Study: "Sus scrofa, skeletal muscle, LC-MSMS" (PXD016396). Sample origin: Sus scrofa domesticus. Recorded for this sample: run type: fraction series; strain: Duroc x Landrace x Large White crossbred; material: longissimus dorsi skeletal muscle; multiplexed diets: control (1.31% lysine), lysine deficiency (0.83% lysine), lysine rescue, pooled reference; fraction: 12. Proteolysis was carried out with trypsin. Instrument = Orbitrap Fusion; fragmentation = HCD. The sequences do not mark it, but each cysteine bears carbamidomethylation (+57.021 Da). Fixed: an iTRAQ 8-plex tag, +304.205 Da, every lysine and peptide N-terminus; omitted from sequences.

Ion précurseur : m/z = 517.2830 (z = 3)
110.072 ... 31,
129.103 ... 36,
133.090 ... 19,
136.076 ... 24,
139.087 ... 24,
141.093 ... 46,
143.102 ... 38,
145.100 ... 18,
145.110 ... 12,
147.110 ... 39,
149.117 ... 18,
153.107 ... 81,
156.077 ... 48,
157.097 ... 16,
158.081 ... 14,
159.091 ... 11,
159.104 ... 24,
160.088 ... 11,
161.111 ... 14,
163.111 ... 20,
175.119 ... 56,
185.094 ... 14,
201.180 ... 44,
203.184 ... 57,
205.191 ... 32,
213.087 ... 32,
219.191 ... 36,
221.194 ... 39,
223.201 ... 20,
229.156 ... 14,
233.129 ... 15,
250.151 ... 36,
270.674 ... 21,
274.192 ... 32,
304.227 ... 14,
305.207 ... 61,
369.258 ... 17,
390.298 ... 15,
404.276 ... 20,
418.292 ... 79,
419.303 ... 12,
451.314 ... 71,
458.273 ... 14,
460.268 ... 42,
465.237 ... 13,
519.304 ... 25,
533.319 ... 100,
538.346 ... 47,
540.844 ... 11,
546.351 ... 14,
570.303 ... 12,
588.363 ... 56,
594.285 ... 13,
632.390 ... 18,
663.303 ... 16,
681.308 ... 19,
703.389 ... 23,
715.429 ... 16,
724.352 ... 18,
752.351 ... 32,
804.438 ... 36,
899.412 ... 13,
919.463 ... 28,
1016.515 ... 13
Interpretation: CESAFLSK
Confidence in the match: 0.90
Molecular formula: C54[13C]14H112N16[15N]2O20S
Share of listed intensity explained: 16%
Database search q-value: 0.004
Precursor neutral mass: 1548.827 Da
Explained peaks: 305.207 -> whole tag, 451.314 -> y1, 465.237 -> b1, 538.346 -> y2, 594.285 -> b2, 663.303 -> b3-18, 681.308 -> b3, 724.352 -> a4, 752.351 -> b4, 899.412 -> b5